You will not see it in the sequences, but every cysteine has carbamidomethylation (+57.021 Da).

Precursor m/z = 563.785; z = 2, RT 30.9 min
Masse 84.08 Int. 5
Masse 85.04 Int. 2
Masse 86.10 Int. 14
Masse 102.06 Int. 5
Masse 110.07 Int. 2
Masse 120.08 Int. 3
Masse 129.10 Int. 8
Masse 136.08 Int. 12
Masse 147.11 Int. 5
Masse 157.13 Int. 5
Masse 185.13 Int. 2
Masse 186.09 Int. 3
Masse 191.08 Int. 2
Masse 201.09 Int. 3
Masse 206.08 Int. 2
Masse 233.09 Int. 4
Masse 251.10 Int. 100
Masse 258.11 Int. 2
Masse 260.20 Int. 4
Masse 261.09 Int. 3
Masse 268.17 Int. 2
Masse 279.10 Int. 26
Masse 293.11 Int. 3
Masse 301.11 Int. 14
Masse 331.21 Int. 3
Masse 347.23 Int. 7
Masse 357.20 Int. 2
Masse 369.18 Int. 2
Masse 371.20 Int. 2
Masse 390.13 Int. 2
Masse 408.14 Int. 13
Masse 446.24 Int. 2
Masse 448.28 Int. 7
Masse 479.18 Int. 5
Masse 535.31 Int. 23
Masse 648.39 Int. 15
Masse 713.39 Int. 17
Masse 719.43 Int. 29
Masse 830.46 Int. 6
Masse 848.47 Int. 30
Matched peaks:
mz,ion
251.10,a2
848.47,y8
719.43,y7
279.10,b2
535.31,y5
648.39,y6
86.10,imm. L/I
408.14,b3
136.08,imm. Y
129.10,y1-H2O
347.23,y3
448.28,y4
830.46,y8-H2O
84.08,imm. K-NH3
147.11,y1
102.06,imm. E
157.13,internal AI-CO
479.18,b4
260.20,y2
201.09,internal EA
261.09,b2-H2O
293.11,internal YE
185.13,internal AI
390.13,b3-H2O
Call: DYEAISTSLK
Probability correct: 0.99
Alternative assignments: none
Modifications: none | Chemical formula: C49H79N11O19 | Share of listed intensity explained: 84% | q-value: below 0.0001 | Protein match: Acetyl-coenzyme A carboxylase carboxyl transferase subunit alpha (accA, Q7N8N1) | Protein positions: 278-287 | Residues whose order the peaks leave open: D1-Y2

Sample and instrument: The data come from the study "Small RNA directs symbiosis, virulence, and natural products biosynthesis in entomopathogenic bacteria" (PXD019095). The sample was taken from Photorhabdus laumondii. Enzyme: trypsin. The instrument used was Q Exactive.